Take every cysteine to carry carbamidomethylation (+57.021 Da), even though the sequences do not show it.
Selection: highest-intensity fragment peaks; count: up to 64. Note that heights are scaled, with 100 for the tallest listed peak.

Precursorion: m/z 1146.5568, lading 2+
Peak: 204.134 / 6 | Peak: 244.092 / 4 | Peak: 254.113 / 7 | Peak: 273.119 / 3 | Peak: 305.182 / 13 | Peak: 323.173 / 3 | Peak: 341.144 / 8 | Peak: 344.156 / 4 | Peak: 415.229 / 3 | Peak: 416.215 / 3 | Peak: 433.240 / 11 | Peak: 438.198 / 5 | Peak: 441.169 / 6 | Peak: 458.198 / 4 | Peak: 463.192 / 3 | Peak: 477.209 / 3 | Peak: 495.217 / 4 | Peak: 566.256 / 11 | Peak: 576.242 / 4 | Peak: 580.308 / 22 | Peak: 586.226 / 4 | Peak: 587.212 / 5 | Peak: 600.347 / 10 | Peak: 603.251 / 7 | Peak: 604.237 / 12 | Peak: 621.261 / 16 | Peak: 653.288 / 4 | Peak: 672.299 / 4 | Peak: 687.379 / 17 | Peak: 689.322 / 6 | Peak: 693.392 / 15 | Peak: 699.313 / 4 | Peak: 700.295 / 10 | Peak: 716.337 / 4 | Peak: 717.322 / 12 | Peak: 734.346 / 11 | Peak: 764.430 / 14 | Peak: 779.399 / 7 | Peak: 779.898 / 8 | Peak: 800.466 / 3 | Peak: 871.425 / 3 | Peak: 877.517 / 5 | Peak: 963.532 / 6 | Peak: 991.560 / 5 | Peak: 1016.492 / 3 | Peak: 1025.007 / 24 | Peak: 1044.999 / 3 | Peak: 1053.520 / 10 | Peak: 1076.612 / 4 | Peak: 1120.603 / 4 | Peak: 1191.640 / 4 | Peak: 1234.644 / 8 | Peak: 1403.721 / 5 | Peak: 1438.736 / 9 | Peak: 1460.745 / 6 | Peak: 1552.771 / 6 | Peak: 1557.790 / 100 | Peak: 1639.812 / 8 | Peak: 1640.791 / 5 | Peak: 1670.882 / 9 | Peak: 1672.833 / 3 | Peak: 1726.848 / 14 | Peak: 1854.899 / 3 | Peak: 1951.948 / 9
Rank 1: DAGPPGASSNGFNENLALFQTGK [probable]
Mods: none
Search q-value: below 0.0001
Measured neutral mass: 2291.099 Da
Matched peaks: 1025.007 is y_20++, 580.308 is y_5, 693.392 is y_6, 764.430 is y_7, 1726.848 is y_16, 305.182 is y_3, 433.240 is y_4, 566.256 is b_7, 1053.520 is y_21++, 1951.948 is y_19, 1438.736 is y_13, 341.144 is b_4, 1639.812 is y_15, 1234.644 is y_11, 204.134 is y_2, 1552.771 is y_14, 991.560 is y_9, 438.198 is b_5, 877.517 is y_8, 653.288 is b_8, 1120.603 is y_10, 495.217 is b_6, 244.092 is b_3, 1854.899 is y_18, 1016.492 is y_20-NH3++, 323.173 is int AGPP, 1044.999 is y_21-NH3++, 416.215 is y_4-NH3, 415.229 is y_4-H2O, 477.209 is b_6-H2O
Likely interfering peptide: SANANYLPGPDDIYISPSQIR [z=2] - 273.119 is b_3, 344.156 is b_4, 458.198 is b_5, 600.347 is y_5, 621.261 is b_6, 687.379 is y_6, 734.346 is b_7, 800.466 is y_7, 963.532 is y_8, 1076.612 is y_9, 1191.640 is y_10, 1403.721 is y_12, 1460.745 is y_13, 1557.790 is y_14, 1670.882 is y_15

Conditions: Proteins were digested with trypsin. Mass spectrometer Orbitrap Exploris 480, fragmentation HCD.